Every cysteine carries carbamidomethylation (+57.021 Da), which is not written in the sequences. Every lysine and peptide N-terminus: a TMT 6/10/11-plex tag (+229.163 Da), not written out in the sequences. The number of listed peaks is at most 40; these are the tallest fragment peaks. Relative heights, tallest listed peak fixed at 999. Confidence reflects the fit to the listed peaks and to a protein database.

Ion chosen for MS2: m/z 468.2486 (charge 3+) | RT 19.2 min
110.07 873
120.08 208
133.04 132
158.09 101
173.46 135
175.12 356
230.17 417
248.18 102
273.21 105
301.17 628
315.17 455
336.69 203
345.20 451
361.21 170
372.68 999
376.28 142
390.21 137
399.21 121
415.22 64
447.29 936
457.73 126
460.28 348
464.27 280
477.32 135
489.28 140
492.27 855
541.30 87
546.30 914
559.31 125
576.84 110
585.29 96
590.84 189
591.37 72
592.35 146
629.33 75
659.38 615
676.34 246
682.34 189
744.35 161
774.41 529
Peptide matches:
1) DFHDLGVNTR (0.99)
PTMs: only the fixed ones
Calculated monoisotopic mass: 1401.7204 Da
Precursor mass error: +2.6 ppm
Cleavages seen: 8 of 9
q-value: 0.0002
Organism: Homo sapiens
Measured neutral mass: 1401.724 Da
Fragment annotation:
ion	m/z
y1	175.12
y3	390.21
y4	489.28
y5	546.30
y6	659.38
y7	774.41
b1	345.20
b2	492.27
b3	629.33
b3++	315.17
b4	744.35
b4++	372.68
b6++	457.73
y1-NH3	158.09
a2	464.27
imm(H)	110.07
imm(F)	120.08
intact tag	230.17

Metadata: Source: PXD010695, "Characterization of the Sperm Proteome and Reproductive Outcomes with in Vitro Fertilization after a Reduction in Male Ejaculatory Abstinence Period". The biological source of the sample is Homo sapiens. The protease here was trypsin. Acquired on Orbitrap Fusion with HCD.